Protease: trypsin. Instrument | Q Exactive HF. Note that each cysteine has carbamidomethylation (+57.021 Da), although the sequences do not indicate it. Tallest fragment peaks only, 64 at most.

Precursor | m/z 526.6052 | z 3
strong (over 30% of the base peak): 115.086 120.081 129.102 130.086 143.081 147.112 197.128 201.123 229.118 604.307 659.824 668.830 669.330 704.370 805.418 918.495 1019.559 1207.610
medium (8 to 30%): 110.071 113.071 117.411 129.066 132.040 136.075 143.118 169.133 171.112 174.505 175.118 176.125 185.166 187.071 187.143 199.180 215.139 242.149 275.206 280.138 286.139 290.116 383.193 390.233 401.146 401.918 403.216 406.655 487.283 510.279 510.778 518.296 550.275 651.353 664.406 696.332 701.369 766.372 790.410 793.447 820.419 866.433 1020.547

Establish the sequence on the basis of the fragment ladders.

Precursor m/z 526.6052, charge 3+, neutral mass 1576.794 Da.

y series, C-terminal end first, starting from the mass of water plus a proton (19.018):
y1 147.112: +128.094 = K
y2 275.206: +128.094 = K
y3 390.233: +115.027 = D
y4 518.296: +128.063 = Q
y5 704.370: +186.074 = W
y6 805.418: +101.048 = T
y7 918.495: +113.077 = L/I
y(n) 1207.610: +289.115 = an unassigned stretch
From the final y ion to the whole peptide (MH+): 370.19 = an unassigned stretch

In the b series, reading runs from the N-terminus and begins at a proton (1.007):
b2 143.081: +142.074 = tentatively A + A
b3 242.149: +99.068 = V

Given the precursor mass, the b ion at 242.149 and the y ion at 1207.610 break bonds that are 129.05 apart: E

The steps fix [142.074]VE[289.115]LTWQDKK, where a mass stands for residues that they leave open. Any L could be I.

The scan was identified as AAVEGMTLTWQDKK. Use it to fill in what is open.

142.074 Da is AA, whose residues add up to 142.074.
289.115 Da is GMT, whose residues add up to 289.110.
Calculated mass 1576.792 Da; observed 1576.794 Da.

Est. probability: 0.99
Explained peaks: y1 = 147.112; y2 = 275.206; y3 = 390.233; y4 = 518.296; y5 = 704.370; y6 = 805.418; y6++ = 403.216; y7 = 918.495; y8++ = 510.279; y10 = 1207.610; y10++ = 604.307; y11++ = 668.830; b2 = 143.081; b3 = 242.149; y1-H2O = 129.102; y1-NH3 = 130.086; y11-H2O++ = 659.824; a2 = 115.086; internal-AV-CO = 143.118; internal-AV = 171.112; internal-EG = 187.071; internal-TL-CO = 187.143; internal-TL-H2O = 197.128; internal-VE-CO = 201.123; internal-TL = 215.139; internal-VE = 229.118; internal-VEG = 286.139; internal-GMT = 290.116; y8++ 13C = 510.778; y11++ 13C = 669.330